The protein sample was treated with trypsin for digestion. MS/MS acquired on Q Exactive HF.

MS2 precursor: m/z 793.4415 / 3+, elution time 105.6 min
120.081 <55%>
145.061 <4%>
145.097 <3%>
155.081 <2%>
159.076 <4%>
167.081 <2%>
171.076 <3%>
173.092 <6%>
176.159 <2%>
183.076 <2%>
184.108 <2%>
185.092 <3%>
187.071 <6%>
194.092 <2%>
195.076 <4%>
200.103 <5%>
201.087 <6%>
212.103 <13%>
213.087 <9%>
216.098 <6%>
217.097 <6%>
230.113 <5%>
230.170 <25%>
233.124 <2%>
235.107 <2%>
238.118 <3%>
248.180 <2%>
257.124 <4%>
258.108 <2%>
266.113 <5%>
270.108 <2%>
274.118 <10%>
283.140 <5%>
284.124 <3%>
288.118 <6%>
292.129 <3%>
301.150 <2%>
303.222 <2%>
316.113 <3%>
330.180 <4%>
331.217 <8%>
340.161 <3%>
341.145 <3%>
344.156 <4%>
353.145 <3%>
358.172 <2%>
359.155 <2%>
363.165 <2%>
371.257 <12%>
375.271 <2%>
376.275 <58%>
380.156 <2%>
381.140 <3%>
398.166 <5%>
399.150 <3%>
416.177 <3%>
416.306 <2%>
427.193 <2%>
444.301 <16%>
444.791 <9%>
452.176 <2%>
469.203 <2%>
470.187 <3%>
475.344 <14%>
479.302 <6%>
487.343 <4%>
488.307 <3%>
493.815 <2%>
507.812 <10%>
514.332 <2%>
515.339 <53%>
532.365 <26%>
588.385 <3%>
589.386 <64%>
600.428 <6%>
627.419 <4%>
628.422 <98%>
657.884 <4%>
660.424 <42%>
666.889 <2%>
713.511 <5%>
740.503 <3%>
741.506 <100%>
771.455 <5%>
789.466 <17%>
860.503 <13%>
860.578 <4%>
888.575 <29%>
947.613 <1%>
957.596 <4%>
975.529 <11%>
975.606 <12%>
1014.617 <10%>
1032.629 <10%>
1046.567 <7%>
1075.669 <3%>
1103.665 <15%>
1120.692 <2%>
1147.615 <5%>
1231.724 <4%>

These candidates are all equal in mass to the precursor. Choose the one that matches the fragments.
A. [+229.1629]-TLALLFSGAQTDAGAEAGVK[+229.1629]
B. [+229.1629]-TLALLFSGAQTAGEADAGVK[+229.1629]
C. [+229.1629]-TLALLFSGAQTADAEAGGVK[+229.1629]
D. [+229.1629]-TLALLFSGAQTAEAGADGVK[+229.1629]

Option C.

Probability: 99%
Fragment annotation:
imm(F) 120.081
internal SG 145.061
internal TA-CO 145.097
internal TA-H2O 155.081
internal AD-CO 159.076
internal TA 173.092
internal AE-H2O 183.076
internal AD 187.071
internal AQ 200.103
internal AE 201.087
internal QT-H2O 212.103
internal SGA 216.098
internal FS-H2O 217.097
internal QT 230.113
tag ion 230.170
internal FS 235.107
internal GAQ 257.124
internal ADA 258.108
internal TAD-H2O 270.108
internal FSG-H2O 274.118
internal AQT-H2O 283.140
internal TAD 288.118
internal FSG 292.129
internal AQT 301.150
a1 303.222
internal DAE 316.113
b1 331.217
internal SGAQ 344.156
internal GAQT 358.172
internal TADA 359.155
internal FSGA 363.165
y1 376.275
internal QTAD 416.177
a2 416.306
b2 444.301
y2 475.344
a3 487.343
b3 515.339
y3 532.365
y4 589.386
a4 600.428
b4 628.422
y5 660.424
a5 713.511
b5 741.506
y6-H2O 771.455
y6 789.466
y7 860.503
a6 860.578
b6 888.575
a7 947.613
b7-H2O 957.596
y8 975.529
b7 975.606
b8-H2O 1014.617
b8 1032.629
y9 1046.567
a9 1075.669
b9 1103.665
y10 1147.615
b10 1231.724